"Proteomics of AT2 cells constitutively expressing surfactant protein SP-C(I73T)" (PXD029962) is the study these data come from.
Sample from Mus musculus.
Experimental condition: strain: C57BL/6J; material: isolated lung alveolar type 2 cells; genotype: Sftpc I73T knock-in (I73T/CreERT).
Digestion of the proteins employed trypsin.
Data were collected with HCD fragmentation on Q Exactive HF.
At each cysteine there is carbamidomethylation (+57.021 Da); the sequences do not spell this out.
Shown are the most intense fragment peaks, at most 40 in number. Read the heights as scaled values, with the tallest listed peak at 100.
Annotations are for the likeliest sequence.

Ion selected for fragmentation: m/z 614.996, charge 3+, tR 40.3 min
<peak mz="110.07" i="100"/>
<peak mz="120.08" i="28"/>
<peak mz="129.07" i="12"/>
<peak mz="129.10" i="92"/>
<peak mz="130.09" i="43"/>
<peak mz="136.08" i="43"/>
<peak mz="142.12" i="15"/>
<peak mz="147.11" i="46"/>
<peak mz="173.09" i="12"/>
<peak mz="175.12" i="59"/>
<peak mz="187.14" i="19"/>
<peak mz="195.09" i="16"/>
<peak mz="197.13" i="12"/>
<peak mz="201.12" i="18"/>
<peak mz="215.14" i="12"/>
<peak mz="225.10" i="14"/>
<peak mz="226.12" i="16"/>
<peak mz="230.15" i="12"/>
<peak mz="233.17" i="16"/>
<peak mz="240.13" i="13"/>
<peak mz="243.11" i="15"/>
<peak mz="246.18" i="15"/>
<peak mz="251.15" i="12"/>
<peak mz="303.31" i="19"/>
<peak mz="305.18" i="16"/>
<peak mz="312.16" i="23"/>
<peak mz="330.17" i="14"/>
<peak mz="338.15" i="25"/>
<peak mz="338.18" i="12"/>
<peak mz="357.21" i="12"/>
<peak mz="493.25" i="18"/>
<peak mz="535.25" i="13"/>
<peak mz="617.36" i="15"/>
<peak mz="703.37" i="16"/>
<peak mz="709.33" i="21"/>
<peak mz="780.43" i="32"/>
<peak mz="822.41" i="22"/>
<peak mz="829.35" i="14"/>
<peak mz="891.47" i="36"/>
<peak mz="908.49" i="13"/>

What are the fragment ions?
[(147.11, "y(1)"), (246.18, "y(2)"), (617.36, "y(5)"), (780.43, "y(6)"), (908.49, "y(7)"), (215.14, "b(2)"), (330.17, "b(3)"), (822.41, "b(8)"), (129.10, "y(1)-H2O"), (130.09, "y(1)-NH3"), (357.21, "y(3)-H2O"), (197.13, "b(2)-H2O"), (312.16, "b(3)-H2O"), (187.14, "a(2)"), (195.09, "int(HG)"), (243.11, "int(GNA)"), (251.15, "int(IH)"), (535.25, "int(YNKE)"), (110.07, "imm. H"), (136.08, "imm. Y")]

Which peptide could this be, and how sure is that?
LTDIHGNALQYNKEVK - 0.99

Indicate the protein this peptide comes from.
3'(2'),5'-bisphosphate nucleotidase 1 (Bpnt1, Q9Z0S1), residues 262 to 277.

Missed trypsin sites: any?
1 left uncut: after K13.